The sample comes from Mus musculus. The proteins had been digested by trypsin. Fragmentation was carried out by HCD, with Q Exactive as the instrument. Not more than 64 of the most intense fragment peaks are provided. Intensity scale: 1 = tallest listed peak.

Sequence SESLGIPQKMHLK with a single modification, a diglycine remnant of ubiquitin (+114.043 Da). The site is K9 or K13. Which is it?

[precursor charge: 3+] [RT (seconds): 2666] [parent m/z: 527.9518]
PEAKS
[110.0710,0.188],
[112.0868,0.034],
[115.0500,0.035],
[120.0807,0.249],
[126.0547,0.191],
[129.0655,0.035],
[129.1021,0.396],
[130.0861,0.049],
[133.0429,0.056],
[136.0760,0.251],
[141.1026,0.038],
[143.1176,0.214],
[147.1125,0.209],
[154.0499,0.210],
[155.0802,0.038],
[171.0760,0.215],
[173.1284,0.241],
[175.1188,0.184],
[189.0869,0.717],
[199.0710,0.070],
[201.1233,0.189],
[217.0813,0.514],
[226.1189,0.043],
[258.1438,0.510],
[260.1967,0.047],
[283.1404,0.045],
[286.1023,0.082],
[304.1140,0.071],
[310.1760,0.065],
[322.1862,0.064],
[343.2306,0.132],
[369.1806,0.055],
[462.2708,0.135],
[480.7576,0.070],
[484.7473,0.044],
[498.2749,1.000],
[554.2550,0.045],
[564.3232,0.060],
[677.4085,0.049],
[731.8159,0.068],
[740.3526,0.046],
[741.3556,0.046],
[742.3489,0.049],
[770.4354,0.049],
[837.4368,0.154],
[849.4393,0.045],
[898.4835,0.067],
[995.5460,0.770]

Putting the modification on K9 matches y(1) at 147.1125 and y(2) at 260.1967; putting it on K13 does not. Result: site K9, SESLGIPQK(+114.04)MHLK.

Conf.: 0.99
Annotated peaks: 147.1125 y(1); 260.1967 y(2); 770.4354 y(5); 898.4835 y(6); 995.5460 y(7); 498.2749 y(7)^2+; 217.0813 b(2); 304.1140 b(3); 129.1021 y(1)-H2O; 130.0861 y(1)-NH3; 199.0710 b(2)-H2O; 286.1023 b(3)-H2O; 189.0869 a(2); 173.1284 internal SL-CO; 201.1233 internal SL; 226.1189 internal PQ; 258.1438 internal SLG; 849.4393 internal PQK(+114.04)MHL; 110.0710 imm. H